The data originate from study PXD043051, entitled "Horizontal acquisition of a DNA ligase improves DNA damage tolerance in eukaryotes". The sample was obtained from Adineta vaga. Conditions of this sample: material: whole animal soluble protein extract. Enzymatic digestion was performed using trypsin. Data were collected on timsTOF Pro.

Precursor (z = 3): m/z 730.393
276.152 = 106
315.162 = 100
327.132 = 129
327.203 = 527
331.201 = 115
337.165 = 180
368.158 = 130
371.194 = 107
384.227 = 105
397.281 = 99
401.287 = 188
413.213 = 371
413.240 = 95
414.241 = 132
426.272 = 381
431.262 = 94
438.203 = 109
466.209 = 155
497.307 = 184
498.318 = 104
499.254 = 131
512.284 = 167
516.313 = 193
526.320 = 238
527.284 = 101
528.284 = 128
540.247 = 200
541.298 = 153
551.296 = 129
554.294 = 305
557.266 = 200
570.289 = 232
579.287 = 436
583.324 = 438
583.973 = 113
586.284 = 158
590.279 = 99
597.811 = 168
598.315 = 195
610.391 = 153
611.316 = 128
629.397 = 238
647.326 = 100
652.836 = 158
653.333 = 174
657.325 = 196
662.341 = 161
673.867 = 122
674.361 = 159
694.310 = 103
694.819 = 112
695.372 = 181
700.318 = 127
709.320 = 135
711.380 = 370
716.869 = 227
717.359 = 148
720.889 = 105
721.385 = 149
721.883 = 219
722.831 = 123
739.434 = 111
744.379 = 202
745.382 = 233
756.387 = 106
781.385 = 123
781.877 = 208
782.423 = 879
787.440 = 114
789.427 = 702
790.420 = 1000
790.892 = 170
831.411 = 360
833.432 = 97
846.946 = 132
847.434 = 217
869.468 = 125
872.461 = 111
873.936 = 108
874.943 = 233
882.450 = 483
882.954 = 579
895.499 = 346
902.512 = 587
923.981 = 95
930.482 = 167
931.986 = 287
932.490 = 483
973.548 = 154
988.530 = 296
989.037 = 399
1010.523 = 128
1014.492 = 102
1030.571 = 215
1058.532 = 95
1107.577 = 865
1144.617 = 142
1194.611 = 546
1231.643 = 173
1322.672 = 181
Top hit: NVLVAIEQQSPDIAQAVHEK (0.50); or NVLVALEQQSPDIAQAVHEK (0.50)
Neutral mass: 2188.157 Da
Explained peaks for the leading candidate: {"y_2": 276.152, "b_3": 327.203, "internal-IEQ": 371.194, "internal-IAQA": 384.227, "internal-LVAI": 397.281, "y_3": 413.213, "internal-VAIE": 413.240, "b_4": 426.272, "b_5": 497.307, "internal-IEQQ": 499.254, "y_4": 512.284, "y_10(2+)": 554.294, "y_5": 583.324, "y_11(2+)": 597.811, "y_11(2+)+i": 598.315, "b_6": 610.391, "y_12-H2O(2+)": 652.836, "y_12-NH3(2+)": 653.333, "y_6": 711.380, "y_13-H2O(2+)": 716.869, "y_13-NH3(2+)": 717.359, "b_7": 739.434, "y_14-H2O(2+)": 781.385, "y_14-NH3(2+)": 781.877, "y_7": 782.423, "y_16-NH3(2+)": 873.936, "y_16(2+)": 882.450, "y_16(2+)+i": 882.954, "y_8": 895.499, "y_17(2+)": 931.986, "y_17(2+)+i": 932.490, "y_18(2+)": 988.530, "y_18(2+)+i": 989.037, "y_9": 1010.523, "y_10": 1107.577, "y_11": 1194.611, "y_12": 1322.672}